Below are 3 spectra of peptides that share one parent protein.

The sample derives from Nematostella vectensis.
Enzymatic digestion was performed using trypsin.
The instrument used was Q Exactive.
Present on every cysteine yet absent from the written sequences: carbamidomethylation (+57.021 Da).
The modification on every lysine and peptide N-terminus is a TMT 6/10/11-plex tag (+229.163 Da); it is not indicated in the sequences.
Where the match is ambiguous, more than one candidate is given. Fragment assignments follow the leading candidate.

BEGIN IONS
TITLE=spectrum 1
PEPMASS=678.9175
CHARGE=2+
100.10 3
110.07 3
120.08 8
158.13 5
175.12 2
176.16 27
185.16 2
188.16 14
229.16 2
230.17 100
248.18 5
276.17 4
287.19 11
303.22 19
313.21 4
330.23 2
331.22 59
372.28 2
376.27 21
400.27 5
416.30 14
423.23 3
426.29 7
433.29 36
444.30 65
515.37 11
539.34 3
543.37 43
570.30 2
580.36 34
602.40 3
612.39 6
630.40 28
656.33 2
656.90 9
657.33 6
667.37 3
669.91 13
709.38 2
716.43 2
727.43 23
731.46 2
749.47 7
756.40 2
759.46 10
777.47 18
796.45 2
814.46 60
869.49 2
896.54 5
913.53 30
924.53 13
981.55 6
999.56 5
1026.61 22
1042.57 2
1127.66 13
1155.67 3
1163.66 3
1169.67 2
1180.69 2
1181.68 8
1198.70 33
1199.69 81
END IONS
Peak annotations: y1 at 376.27; y2 at 433.29; y3 at 580.36; y4 at 727.43; y5 at 814.46; y6 at 913.53; y7 at 1026.61; b1 at 331.22; b2 at 444.30; b3 at 543.37; b4 at 630.40; b5 at 777.47; b6 at 924.53; b7 at 981.55; y5-H2O at 796.45; b2-H2O at 426.29; b4-H2O at 612.39; b5-H2O at 759.46; a1 at 303.22; a2 at 416.30; a3 at 515.37; a4 at 602.40; a5 at 749.47; a6 at 896.54; parent-H2O^2+ at 669.91; imm. F at 120.08; intact tag at 230.17
Ranking:
1. TLVSFFGK (confidence 0.99)

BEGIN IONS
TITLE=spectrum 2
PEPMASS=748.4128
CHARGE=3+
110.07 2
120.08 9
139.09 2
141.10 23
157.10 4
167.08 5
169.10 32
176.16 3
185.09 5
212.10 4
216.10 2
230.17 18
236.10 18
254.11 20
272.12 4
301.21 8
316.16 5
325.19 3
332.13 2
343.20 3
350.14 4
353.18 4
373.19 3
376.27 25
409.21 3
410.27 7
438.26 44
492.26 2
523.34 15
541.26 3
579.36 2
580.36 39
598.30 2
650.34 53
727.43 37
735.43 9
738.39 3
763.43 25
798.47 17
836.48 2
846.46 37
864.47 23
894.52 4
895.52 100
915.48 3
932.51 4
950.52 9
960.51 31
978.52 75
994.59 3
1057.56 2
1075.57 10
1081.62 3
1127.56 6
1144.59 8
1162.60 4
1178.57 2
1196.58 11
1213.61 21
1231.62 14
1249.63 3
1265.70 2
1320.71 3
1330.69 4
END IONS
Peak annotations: y1 at 376.27; y2 at 523.34; y3 at 580.36; y4 at 727.43; y5 at 798.47; y6 at 895.52; y7 at 994.59; y8 at 1081.62; y10 at 1265.70; b1 at 301.21; b2 at 438.26; b4 at 650.34; b5 at 763.43; b6 at 864.47; b7 at 978.52; b8 at 1075.57; b9 at 1162.60; b10 at 1249.63; b6-H2O at 846.46; b7-H2O at 960.51; b8-H2O at 1057.56; b9-H2O at 1144.59; b10-H2O at 1231.62; b11-H2O at 1330.69; a2 at 410.27; a5 at 735.43; a6 at 836.48; a7 at 950.52; PA-CO internal at 141.10; PS-CO internal at 157.10; PS-H2O internal at 167.08; PA internal at 169.10; PS internal at 185.09; NP internal at 212.10; TN internal at 216.10; PSS-H2O internal at 254.11; PSS internal at 272.12; PAF internal at 316.16; HPD internal at 350.14; PAFG internal at 373.19; PDLTN internal at 541.26; imm. H at 110.07; imm. F at 120.08; intact tag at 230.17
Ranking:
1. AHPDLTNPSSVPAFGFK (confidence 0.99)

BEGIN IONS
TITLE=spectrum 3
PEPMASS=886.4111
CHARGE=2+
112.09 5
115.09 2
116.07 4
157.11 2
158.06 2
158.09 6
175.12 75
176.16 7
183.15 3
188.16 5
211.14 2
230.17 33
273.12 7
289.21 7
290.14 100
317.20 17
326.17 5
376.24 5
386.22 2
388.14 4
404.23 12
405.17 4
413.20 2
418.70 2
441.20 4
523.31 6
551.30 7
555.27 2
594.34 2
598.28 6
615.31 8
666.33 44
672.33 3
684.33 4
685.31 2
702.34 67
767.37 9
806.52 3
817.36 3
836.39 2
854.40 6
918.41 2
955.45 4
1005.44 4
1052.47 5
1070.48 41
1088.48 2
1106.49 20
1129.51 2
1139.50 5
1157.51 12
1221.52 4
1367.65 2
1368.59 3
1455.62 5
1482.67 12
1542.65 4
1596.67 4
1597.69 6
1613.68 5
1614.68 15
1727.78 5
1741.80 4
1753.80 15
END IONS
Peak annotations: y1 at 175.12; y2 at 290.14; y3 at 405.17; y5 at 615.31; y6 at 702.34; y7 at 817.36; y8 at 918.41; y9 at 1005.44; y10 at 1106.49; y11 at 1221.52; y12 at 1368.59; y13 at 1455.62; b1 at 317.20; b2 at 404.23; b3 at 551.30; b4 at 666.33; b5 at 767.37; b6 at 854.40; b7 at 955.45; b8 at 1070.48; b9 at 1157.51; b11 at 1367.65; b12 at 1482.67; b13 at 1597.69; y1-H2O at 157.11; y1-NH3 at 158.09; y2-NH3 at 273.12; y3-NH3 at 388.14; y5-NH3 at 598.28; y6-H2O at 684.33; y6-NH3 at 685.31; y10-H2O at 1088.48; b2-H2O at 386.22; b6-H2O at 836.39; b8-H2O at 1052.47; b9-H2O at 1139.50; a1 at 289.21; a2 at 376.24; a3 at 523.31; a9 at 1129.51; PL-CO internal at 183.15; PL internal at 211.14; PLD internal at 326.17; DSPL internal at 413.20; PLDD internal at 441.20; imm. R-NH3 at 112.09; intact tag at 230.17
Ranking:
1. SSFDTSTDSPLDDR (confidence 0.99)

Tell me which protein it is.
Integrin beta (NEMVEDRAFT_v1g80868, A7RGD5).

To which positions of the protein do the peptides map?
SSFDTSTDSPLDDR (66-79), AHPDLTNPSSVPAFGFK (172-188), TLVSFFGK (318-325).

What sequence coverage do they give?
5% (39 of 771 residues).